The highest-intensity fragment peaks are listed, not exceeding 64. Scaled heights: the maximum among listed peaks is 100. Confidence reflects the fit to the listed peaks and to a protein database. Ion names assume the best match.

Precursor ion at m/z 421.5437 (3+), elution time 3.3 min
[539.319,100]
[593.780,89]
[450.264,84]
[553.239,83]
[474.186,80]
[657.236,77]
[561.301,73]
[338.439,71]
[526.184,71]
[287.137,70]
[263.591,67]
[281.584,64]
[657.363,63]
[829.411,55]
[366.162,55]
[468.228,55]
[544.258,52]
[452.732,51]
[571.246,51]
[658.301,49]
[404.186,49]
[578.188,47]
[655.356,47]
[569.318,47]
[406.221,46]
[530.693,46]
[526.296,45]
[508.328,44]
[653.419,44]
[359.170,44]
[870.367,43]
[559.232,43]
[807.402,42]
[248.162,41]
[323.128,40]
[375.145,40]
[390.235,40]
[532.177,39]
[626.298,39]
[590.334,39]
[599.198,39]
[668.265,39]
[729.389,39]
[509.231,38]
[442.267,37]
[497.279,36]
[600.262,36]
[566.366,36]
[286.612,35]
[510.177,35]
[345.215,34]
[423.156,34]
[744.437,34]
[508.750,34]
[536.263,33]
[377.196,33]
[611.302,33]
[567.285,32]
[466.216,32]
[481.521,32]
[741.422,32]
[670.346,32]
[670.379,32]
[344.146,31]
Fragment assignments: 450.264 y(4); 553.239 b(5)-H2O; 474.186 b(4); 561.301 y(5)-NH3; 452.732 y(8)²⁺; 571.246 b(5); 359.170 b(3); 870.367 b(8); 668.265 b(6)-NH3; 509.231 b(9)²⁺
Best candidate: SDRDPNQGFVK [probable]
Theoretical neutral mass: 1261.6051 Da; Backbone bonds with an ion: 6 of 10; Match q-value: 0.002; Protein: GH16 domain-containing protein (CHGG_00648, Q2HGK6); Position in protein: 44-54; Taxon: Chaetomium globosum; Observed mass: 1261.609 Da

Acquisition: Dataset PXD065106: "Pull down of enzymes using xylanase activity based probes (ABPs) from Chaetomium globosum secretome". Sampled organism(s): Chaetomium globosum. Recorded for this sample: material: secretome; medium: Mandels medium with 10 g/L arabinoxylan; extract: streptavidin bead pull-down, tryptic digest. Digestion of the proteins employed trypsin. Instrument | timsTOF HT.